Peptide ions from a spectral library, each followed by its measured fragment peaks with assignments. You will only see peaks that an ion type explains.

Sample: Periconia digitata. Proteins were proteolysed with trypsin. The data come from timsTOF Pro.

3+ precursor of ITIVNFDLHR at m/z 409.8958
1) 295.148 [2] <y2-NH3>
2) 312.172 [3] <y2>
3) 344.180 [4] <y5++>
4) 401.199 [5] <y6++>
5) 425.256 [9] <y3>
6) 540.288 [21] <y4>
7) 549.296 [2] <y9-NH3++>
8) 687.355 [31] <y5>
9) 784.366 [5] <y6-NH3>
10) 801.395 [84] <y6>
11) 883.430 [5] <y7-NH3>
12) 900.462 [100] <y7>
13) 1114.590 [8] <y9>
Conf.: high

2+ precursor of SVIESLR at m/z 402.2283
1) 358.205 [2] <y3-NH3>
2) 375.233 [6] <y3>
3) 486.265 [2] <y4-H2O>
4) 504.274 [41] <y4>
5) 599.347 [2] <y5-H2O>
6) 617.356 [100] <y5>
7) 716.424 [2] <y6>
Conf.: high

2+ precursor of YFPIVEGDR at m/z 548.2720
1) 393.207 [22] <y7++>
2) 466.743 [13] <y8++>
3) 476.205 [6] <y4>
4) 575.271 [65] <y5>
5) 688.352 [25] <y6>
6) 785.404 [100] <y7>
Conf.: high